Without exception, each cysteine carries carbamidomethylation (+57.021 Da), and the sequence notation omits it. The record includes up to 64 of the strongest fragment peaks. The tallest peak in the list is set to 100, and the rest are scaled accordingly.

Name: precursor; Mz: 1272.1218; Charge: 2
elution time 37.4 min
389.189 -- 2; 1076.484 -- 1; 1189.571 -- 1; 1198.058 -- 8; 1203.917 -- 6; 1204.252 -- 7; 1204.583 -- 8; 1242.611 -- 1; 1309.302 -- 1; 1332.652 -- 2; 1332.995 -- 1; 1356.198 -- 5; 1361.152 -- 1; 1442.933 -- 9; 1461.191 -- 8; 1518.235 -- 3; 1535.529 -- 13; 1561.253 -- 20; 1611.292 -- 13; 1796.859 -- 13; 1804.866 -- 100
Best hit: GYFQRSLMDLFEIFGGYDKEK
Conf.: about even
Matched peaks:
1332.652,y11
1804.866,b15

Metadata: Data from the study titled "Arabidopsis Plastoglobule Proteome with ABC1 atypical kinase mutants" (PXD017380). The sample derives from Arabidopsis thaliana. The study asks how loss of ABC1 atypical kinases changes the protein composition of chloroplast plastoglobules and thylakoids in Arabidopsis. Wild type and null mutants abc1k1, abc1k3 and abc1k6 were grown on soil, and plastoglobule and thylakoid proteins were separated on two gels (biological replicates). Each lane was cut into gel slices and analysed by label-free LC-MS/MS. The sample: strain: Col-0; time: 2.5 weeks growth; medium: soil, 16 hour photoperiod. Proteins were subjected to digestion with trypsin. Acquisition instrument: Q Exactive.